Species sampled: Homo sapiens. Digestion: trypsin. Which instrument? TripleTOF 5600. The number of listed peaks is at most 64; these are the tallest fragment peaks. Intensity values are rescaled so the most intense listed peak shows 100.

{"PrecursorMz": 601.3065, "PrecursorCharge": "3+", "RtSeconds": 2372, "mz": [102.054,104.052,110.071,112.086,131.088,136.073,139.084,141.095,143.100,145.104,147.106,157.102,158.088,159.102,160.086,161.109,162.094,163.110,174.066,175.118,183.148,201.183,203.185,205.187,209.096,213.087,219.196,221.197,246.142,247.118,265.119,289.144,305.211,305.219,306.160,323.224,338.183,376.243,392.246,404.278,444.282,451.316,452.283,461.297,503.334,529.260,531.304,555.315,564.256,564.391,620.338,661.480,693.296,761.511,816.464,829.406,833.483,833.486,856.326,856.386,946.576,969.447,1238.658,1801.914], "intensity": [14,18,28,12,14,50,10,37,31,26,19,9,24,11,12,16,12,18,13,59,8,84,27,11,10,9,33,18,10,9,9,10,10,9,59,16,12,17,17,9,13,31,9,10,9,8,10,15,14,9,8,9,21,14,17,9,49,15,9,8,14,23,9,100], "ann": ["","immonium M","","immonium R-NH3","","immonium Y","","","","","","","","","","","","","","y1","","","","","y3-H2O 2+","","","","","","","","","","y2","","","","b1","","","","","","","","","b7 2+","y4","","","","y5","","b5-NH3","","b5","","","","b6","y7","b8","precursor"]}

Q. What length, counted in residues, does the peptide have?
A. Residues: 12.

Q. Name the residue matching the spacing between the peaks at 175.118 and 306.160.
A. A difference of 131.042 is observed; it matches methionine (M), residue mass 131.040.

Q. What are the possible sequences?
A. [iTRAQ8plex]-SRLGDLYEEEMR (prob. 0.99)

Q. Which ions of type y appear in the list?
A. y1, y2, y4, y5 and y7.

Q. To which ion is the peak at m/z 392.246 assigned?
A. The peak at m/z 392.246 comes from b1, that is, the first residue (S), charge 1+.

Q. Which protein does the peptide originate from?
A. Vimentin (VIM, P08670), residues 144 to 155.